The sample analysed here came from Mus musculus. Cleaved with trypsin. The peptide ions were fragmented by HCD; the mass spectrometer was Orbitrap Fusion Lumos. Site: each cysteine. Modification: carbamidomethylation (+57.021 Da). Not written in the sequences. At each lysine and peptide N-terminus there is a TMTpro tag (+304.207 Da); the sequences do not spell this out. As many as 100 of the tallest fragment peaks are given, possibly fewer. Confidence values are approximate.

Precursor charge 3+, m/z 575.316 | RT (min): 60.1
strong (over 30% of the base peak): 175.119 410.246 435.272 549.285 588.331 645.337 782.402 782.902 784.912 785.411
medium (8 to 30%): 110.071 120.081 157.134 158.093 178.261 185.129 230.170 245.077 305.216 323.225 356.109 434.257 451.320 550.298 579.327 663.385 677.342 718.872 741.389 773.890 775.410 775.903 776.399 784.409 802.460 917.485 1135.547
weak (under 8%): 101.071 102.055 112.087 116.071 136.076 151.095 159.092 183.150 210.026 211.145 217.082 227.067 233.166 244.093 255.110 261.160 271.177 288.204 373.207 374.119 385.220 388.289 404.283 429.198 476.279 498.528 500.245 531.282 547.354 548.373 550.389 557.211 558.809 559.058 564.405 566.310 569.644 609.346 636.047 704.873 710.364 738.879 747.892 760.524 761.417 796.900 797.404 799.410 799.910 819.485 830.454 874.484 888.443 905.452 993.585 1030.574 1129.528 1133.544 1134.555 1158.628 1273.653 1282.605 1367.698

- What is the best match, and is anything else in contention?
  1) EDQIDRLDFIR: 99%

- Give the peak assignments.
  175.12 = y(1) +R, 288.20 = y(2) +I, 435.27 = y(3) +F, 550.30 = y(4) +D, 663.39 = y(5) +L, 819.49 = y(6) +R, 410.25 = y(6)(2+), 588.33 = y(9)(2+) +QID, 434.26 = b(1) +E, 549.29 = b(2) +D, 677.34 = b(3) +Q, 905.45 = b(5) +ID, 531.28 = b(6)(2+) +R, 645.34 = b(8)(2+) +LD, 718.87 = b(9)(2+) +F, 775.41 = b(10)(2+) +I, 158.09 = y(1)-NH3, 271.18 = y(2)-NH3, 802.46 = y(6)-NH3, 917.49 = y(7)-NH3, 1030.57 = y(8)-NH3, 1158.63 = y(9)-NH3, 579.33 = y(9)-H2O(2+), 1273.65 = y(10)-NH3, 710.36 = b(9)-NH3(2+), 569.64 = prec-NH3(3+), 233.17 = FI-CO internal, 244.09 = DQ internal, 261.16 = FI internal, 385.22 = IDR internal, 500.25 = DRLD internal, 101.07 = Q immonium, 102.06 = E immonium, 112.09 = R-NH3 immonium, 120.08 = F immonium, 305.22 = tag ion

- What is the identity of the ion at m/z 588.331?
  The peak at m/z 588.331 is y(9)(2+): the last 9 residues (QIDRLDFIR), charge 2+.

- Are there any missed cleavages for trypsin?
  The missed-cleavage count is 1, with no cut after R6.

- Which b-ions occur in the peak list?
  b1, b2, b3, b5, b6, b8, b9 and b10.